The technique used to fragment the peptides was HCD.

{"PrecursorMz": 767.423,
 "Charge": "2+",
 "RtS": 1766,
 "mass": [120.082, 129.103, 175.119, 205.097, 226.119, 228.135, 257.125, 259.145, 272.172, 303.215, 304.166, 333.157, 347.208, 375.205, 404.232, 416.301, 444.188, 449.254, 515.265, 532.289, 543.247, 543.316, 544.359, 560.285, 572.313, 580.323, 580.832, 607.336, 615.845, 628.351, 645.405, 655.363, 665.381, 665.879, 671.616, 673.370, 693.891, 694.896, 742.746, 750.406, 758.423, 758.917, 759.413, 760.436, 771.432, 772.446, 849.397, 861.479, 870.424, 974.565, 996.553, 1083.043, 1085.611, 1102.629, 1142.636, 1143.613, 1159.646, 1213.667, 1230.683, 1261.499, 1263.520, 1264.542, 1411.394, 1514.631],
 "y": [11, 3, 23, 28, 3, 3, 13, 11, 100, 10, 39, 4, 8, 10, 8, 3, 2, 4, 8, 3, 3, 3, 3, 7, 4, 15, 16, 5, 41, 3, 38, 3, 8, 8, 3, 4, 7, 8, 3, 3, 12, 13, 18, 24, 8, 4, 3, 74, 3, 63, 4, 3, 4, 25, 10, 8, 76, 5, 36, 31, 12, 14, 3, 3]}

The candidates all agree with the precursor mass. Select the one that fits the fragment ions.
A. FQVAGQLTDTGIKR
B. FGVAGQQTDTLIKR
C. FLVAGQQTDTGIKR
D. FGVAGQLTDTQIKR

FGVAGQLTDTQIKR, option D.

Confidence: 99%
Peak assignments:
- 175.119: y1
- 303.215: y2
- 416.301: y3
- 544.359: y4
- 645.405: y5
- 760.436: y6
- 861.479: y7
- 974.565: y8
- 1102.629: y9
- 1159.646: y10
- 580.323: y10^2
- 1230.683: y11
- 615.845: y11^2
- 665.381: y12^2
- 693.891: y13^2
- 205.097: b2
- 304.166: b3
- 375.205: b4
- 560.285: b6
- 673.370: b7
- 1085.611: y9-17
- 1213.667: y11-17
- 607.336: y11-17^2
- 655.363: b7-18
- 347.208: a4
- 532.289: a6
- 758.423: precursor-18^2
- 758.917: precursor-17^2
- 228.135: internal-GVA
- 257.125: internal-AGQ
- 120.082: imm(F)
- 665.879: y12^2 isotope
- 759.413: precursor-17^2 isotope